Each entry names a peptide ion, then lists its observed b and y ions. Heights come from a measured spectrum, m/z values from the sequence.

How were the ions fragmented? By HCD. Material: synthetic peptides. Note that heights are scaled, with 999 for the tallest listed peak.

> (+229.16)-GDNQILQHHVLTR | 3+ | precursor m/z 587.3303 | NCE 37
* 175.119;310 <y1>
* 276.167;60 <y2>
* 287.192;20 <b1>
* 313.193;170 <y5 2+>
* 381.722;160 <y6 2+>
* 389.251;190 <y3>
* 488.319;360 <y4>
* 502.293;50 <y8 2+>
* 516.262;210 <b3>
* 568.307;60 <b8 2+>
* 625.378;619 <y5>
* 636.836;70 <b9 2+>
* 644.320;999 <b4>
* 679.886;10 <y11 2+>
* 686.370;50 <b10 2+>
* 742.912;20 <b11 2+>
* 757.404;579 <b5>
* 762.437;460 <y6>
* 870.488;250 <b6>
* 890.495;310 <y7>
* 998.547;240 <b7>
* 1003.580;240 <y8>
* 1116.664;40 <y9>
* 1135.606;40 <b8>

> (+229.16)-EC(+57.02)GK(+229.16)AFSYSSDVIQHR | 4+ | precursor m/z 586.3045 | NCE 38
* 156.593;30 <y2 2+>
* 175.119;450 <y1>
* 277.164;90 <y4 2+>
* 312.178;310 <y2>
* 326.698;50 <y5 2+>
* 359.213;90 <b1>
* 384.212;20 <y6 2+>
* 427.728;50 <y7 2+>
* 440.236;609 <y3>
* 467.265;579 <b4 2+>
* 471.244;40 <y8 2+>
* 502.784;809 <b5 2+>
* 519.243;30 <b2>
* 553.320;819 <y4>
* 576.318;739 <b6 2+>
* 619.834;999 <b7 2+>
* 652.389;310 <y5>
* 701.365;370 <b8 2+>
* 723.366;20 <b15 3+>
* 744.881;140 <b9 2+>
* 767.416;250 <y6>
* 788.398;60 <b10 2+>
* 845.911;869 <b11 2+>
* 854.448;220 <y7>
* 895.445;60 <b12 2+>
* 941.480;190 <y8>

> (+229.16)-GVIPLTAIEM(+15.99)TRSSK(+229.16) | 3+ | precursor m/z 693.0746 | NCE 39
* 287.192;390 <b1>
* 353.724;200 <y4 2+>
* 376.276;470 <y1>
* 386.260;959 <b2>
* 404.248;80 <y5 2+>
* 463.308;180 <y2>
* 499.344;999 <b3>
* 550.340;240 <y3>
* 596.397;40 <b4>
* 709.481;140 <b5>
* 789.940;30 <y12 2+>
* 807.489;20 <y5>
* 810.529;120 <b6>
* 851.474;30 <b14 2+>
* 881.566;170 <b7>
* 994.650;60 <b8>
* 1701.941;80 <b14>

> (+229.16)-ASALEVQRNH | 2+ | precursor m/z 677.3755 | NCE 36
* 156.077;806 <y1>
* 270.120;258 <y2>
* 301.207;644 <b1>
* 388.239;290 <b2>
* 426.221;64 <y3>
* 459.276;322 <b3>
* 542.819;644 <b8 2+>
* 554.279;97 <y4>
* 572.361;419 <b4>
* 599.841;419 <b9 2+>
* 653.348;387 <y5>
* 701.403;999 <b5>
* 782.390;129 <y6>
* 800.472;387 <b6>
* 895.474;193 <y7>
* 928.530;161 <b7>
* 966.512;129 <y8>
* 1053.544;483 <y9>
* 1084.631;64 <b8>

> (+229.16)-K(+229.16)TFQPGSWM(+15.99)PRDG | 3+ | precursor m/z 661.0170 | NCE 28
* 294.218;50 <b1 2+>
* 344.742;80 <b2 2+>
* 418.276;270 <b3 2+>
* 444.220;80 <y4>
* 482.305;999 <b4 2+>
* 509.724;110 <y9 2+>
* 530.831;30 <b5 2+>
* 559.342;60 <b6 2+>
* 587.428;20 <b1>
* 591.255;20 <y5>
* 602.858;90 <b7 2+>
* 695.898;80 <b8 2+>
* 769.416;110 <b9 2+>
* 777.335;10 <y6>
* 835.544;30 <b3>
* 921.388;20 <y8>
* 963.603;60 <b4>
* 1018.441;180 <y9>
* 1146.500;20 <y10>

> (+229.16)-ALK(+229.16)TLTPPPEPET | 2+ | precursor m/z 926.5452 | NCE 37
* 120.066;20 <y1>
* 249.108;80 <y2>
* 301.207;120 <b1>
* 346.161;979 <y3>
* 414.291;110 <b2>
* 475.203;20 <y4>
* 543.868;999 <b6 2+>
* 572.256;110 <y5>
* 592.394;170 <b7 2+>
* 640.921;40 <b8 2+>
* 669.309;789 <y6>
* 753.968;70 <b10 2+>
* 766.362;450 <y7>
* 771.549;260 <b3>
* 872.597;270 <b4>
* 985.681;370 <b5>
* 1086.729;609 <b6>
* 1183.781;20 <b7>

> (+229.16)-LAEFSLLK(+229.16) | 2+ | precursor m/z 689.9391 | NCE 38
* 343.254;769 <b1>
* 376.276;999 <y1>
* 414.291;470 <b2>
* 489.360;500 <y2>
* 543.334;729 <b3>
* 602.444;270 <y3>
* 690.402;440 <b4>
* 777.434;509 <b5>
* 836.544;460 <y5>
* 890.518;430 <b6>
* 965.587;290 <y6>
* 1003.603;360 <b7>
* 1036.624;589 <y7>

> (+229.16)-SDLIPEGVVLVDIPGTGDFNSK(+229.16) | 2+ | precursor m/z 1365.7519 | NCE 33
* 317.202;20 <b1>
* 376.276;50 <y1>
* 432.229;240 <b2>
* 463.308;50 <y2>
* 545.313;450 <b3>
* 577.351;40 <y3>
* 658.397;999 <b4>
* 724.419;150 <y4>
* 755.450;20 <b5>
* 839.446;20 <y5>
* 884.493;70 <b6>
* 896.468;50 <y6>
* 941.514;40 <b7>
* 997.515;20 <y7>
* 1037.057;20 <y18 2+>
* 1040.583;100 <b8>
* 1054.537;40 <y8>
* 1139.651;90 <b9>
* 1151.589;490 <y9>
* 1252.735;70 <b10>
* 1264.673;150 <y10>
* 1351.803;60 <b11>
* 1379.700;100 <y11>
* 1466.830;100 <b12>
* 1478.769;40 <y12>
* 1579.914;50 <b13>
* 1591.853;40 <y13>
* 1690.921;20 <y14>

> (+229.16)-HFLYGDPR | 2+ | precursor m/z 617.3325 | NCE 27
* 175.119;30 <y1>
* 272.172;999 <y2>
* 367.229;30 <b1>
* 514.298;20 <b2>
* 627.382;20 <b3>
* 790.445;10 <b4>
* 962.493;509 <b6>